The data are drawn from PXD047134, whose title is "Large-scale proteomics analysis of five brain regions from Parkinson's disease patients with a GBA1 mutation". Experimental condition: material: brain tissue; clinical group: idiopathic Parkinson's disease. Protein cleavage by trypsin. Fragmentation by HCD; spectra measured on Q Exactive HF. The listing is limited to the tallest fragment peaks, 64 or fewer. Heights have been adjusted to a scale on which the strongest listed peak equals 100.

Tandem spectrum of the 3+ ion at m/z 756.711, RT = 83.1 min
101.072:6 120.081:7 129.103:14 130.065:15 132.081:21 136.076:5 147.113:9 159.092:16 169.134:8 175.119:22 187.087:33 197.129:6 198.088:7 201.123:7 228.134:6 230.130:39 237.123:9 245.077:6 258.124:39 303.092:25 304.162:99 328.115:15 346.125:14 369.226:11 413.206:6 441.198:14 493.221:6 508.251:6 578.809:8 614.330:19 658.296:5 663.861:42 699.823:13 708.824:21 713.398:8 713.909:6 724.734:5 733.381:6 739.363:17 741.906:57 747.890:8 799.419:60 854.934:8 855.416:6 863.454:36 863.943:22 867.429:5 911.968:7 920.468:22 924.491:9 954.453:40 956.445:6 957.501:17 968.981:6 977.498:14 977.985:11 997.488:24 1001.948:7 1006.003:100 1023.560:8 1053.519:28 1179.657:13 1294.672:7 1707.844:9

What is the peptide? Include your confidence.
1) AWGNNQDGVVASQPARVVDER	0.99

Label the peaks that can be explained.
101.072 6 imm(Q)
120.081 7 unassigned
129.103 14 unassigned
130.065 15 unassigned
132.081 21 unassigned
136.076 5 unassigned
147.113 9 unassigned
159.092 16 imm(W)
169.134 8 unassigned
175.119 22 y1
187.087 33 unassigned
197.129 6 unassigned
198.088 7 unassigned
201.123 7 unassigned
228.134 6 unassigned
230.130 39 a2
237.123 9 unassigned
245.077 6 DE internal
258.124 39 b2
303.092 25 unassigned
304.162 99 y2
328.115 15 unassigned
346.125 14 unassigned
369.226 11 unassigned
413.206 6 unassigned
441.198 14 unassigned
493.221 6 unassigned
508.251 6 unassigned
578.809 8 y10++
614.330 19 y11++
658.296 5 unassigned
663.861 42 y12++
699.823 13 unassigned
708.824 21 unassigned
713.398 8 y13++
713.909 6 unassigned
724.734 5 unassigned
733.381 6 unassigned
739.363 17 unassigned
741.906 57 y14++
747.890 8 unassigned
799.419 60 y15++
854.934 8 y16-NH3++
855.416 6 unassigned
863.454 36 y16++
863.943 22 unassigned
867.429 5 b17-NH3++
911.968 7 unassigned
920.468 22 y17++
924.491 9 y8-NH3
954.453 40 unassigned
956.445 6 unassigned
957.501 17 unassigned
968.981 6 y18-NH3++
977.498 14 y18++
977.985 11 unassigned
997.488 24 y19-NH3++
1001.948 7 unassigned
1006.003 100 y19++
1023.560 8 unassigned
1053.519 28 unassigned
1179.657 13 unassigned
1294.672 7 unassigned
1707.844 9 unassigned

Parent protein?
Synaptosomal-associated protein 25 (SNAP25, P60880), residues 104 to 124.